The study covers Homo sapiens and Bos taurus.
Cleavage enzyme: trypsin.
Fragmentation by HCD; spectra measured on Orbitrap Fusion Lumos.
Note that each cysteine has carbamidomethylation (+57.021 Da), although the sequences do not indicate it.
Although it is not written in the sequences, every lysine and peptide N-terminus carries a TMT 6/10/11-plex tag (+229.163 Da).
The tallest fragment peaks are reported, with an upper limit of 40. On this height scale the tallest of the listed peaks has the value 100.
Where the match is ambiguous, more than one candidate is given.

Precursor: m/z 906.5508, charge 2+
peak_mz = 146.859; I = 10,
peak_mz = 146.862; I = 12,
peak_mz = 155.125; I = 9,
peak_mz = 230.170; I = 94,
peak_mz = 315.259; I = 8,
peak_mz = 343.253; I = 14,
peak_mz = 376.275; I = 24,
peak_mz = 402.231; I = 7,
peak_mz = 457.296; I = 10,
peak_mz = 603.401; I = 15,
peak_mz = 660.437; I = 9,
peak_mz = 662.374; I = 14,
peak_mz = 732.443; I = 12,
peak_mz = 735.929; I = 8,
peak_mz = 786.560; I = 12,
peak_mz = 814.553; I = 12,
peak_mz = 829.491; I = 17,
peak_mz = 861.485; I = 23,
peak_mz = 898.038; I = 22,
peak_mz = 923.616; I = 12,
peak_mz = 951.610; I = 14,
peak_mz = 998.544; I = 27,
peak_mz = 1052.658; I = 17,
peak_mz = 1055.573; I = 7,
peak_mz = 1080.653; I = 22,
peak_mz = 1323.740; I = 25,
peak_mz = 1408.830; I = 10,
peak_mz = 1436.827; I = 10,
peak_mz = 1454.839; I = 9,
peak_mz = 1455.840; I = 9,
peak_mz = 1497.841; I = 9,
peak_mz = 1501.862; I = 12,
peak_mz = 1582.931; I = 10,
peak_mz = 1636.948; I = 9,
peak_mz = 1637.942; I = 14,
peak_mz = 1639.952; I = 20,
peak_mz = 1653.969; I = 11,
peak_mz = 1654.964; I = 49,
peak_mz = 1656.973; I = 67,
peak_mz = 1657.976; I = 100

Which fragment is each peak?
376.28 = y1; 603.40 = y3; 732.44 = y4; 861.49 = y5; 998.54 = y6; 343.25 = b1; 457.30 = b2; 814.55 = b3; 951.61 = b4; 1080.65 = b5; 1323.74 = b7; 662.37 = b7(2+); 1436.83 = b8; 315.26 = a1; 786.56 = a3; 923.62 = a4; 1052.66 = a5; 1408.83 = a8; 898.04 = precursor-NH3(2+); 230.17 = whole tag

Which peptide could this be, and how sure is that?
LNKHEENLK
Confidence: 99%

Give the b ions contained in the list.
b1, b2, b3, b4, b5, b7 and b8.

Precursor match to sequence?
Referenced to the computed m/z of 906.5510, the error is -0.2 ppm.

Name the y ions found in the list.
y1, y3, y4, y5 and y6.